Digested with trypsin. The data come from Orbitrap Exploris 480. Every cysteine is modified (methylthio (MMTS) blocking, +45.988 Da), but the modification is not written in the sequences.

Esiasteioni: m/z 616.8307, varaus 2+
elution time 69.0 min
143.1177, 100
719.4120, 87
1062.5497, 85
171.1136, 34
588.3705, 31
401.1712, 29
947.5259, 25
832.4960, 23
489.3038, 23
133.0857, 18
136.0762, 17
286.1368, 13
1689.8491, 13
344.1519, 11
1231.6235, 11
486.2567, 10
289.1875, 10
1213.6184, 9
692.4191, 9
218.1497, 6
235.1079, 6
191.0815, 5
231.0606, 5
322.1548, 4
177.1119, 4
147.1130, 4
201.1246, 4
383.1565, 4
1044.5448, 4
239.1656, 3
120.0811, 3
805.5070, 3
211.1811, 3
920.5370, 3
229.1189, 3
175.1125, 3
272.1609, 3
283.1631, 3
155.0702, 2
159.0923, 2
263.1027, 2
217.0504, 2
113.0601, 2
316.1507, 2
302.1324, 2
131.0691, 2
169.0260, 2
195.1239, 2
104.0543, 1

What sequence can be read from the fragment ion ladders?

For precursor m/z 616.8307 and charge 2+: neutral mass 1231.647 Da.

In the y series, reading runs from the C-terminus and begins at water plus a proton (19.018):
y1 147.1130: +128.0952 = K
y2 218.1497: +71.0367 = A
y3 289.1875: +71.0378 = A
y5 489.3038: +200.1163 = a mass that would fit L/I + S, or T + V
y6 588.3705: +99.0667 = V
y7 719.4120: +131.0415 = M
y8 832.4960: +113.0840 = L/I
y9 947.5259: +115.0299 = D
y10 1062.5497: +115.0238 = D
Subtract the last y ion from the whole peptide (MH+): 170.10 = a mass that would fit A + V, or G + L/I

The b ladder begins at 1.007 (a proton) and is read from the N-terminus:
b2 171.1136: +170.1063 = a mass that would fit A + V, or G + L/I
b3 286.1368: +115.0232 = D
b4 401.1712: +115.0344 = D

Sequence with mass gaps: [gap 170.1063]DDLMV[gap 200.1163]AAK. Each L may be isoleucine.

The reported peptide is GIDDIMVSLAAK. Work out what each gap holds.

The gap of 170.1063 is GI, calculated 170.106.
The gap of 200.1163 is SL, calculated 200.116.
Its calculated mass is 1231.648 Da, and the precursor gives 1231.647.

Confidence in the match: secure, 99%
Fragment annotation:
y1	147.1130
y2	218.1497
y3	289.1875
y5	489.3038
y6	588.3705
y7	719.4120
y8	832.4960
y9	947.5259
y10	1062.5497
b2	171.1136
b3	286.1368
b4	401.1712
y2-NH3	201.1246
y3-NH3	272.1609
y10-H2O	1044.5448
b4-H2O	383.1565
a2	143.1177
int(ID)	229.1189
int(DD)	231.0606
M immonium	104.0543